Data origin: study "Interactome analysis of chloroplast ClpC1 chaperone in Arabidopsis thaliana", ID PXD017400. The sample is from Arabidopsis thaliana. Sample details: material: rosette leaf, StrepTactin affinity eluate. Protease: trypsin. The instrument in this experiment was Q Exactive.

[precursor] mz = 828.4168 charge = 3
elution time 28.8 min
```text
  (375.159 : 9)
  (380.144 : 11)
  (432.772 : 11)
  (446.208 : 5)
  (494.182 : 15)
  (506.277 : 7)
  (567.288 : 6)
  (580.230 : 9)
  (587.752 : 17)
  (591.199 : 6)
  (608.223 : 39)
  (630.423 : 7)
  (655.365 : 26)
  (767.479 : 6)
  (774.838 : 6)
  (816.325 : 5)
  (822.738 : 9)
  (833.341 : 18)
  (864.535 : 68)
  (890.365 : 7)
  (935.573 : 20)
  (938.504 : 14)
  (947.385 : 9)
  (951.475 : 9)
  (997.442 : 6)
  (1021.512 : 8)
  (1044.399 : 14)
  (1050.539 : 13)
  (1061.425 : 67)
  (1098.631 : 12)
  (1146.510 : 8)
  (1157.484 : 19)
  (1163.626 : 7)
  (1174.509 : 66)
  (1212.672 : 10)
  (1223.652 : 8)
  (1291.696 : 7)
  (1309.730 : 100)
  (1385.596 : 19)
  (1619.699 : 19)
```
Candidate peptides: {"C(pyrocam)VHNNPQGGNLPNYAPHSAIVLK": "70%"}
Neutral mass: 2482.229 Da
Fragment assignments: 630.423 y6, 767.479 y7, 864.535 y8, 432.772 y8^2, 935.573 y9, 1098.631 y10, 1212.672 y11, 1309.730 y12, 655.365 y12^2, 938.504 y18^2, 380.144 b3, 494.182 b4, 608.223 b5, 833.341 b7, 890.365 b8, 947.385 b9, 1061.425 b10, 1174.509 b11, 587.752 b11^2, 1385.596 b13, 774.838 b14^2, 1619.699 b15, 1291.696 y12-18, 591.199 b5-17, 816.325 b7-17, 1044.399 b10-17, 1157.484 b11-17, 997.442 b19-18^2, 580.230 a5, 1146.510 a11, 822.738 precursor-17^3, 506.277 int. PHSAI, 567.288 int. PQGGNL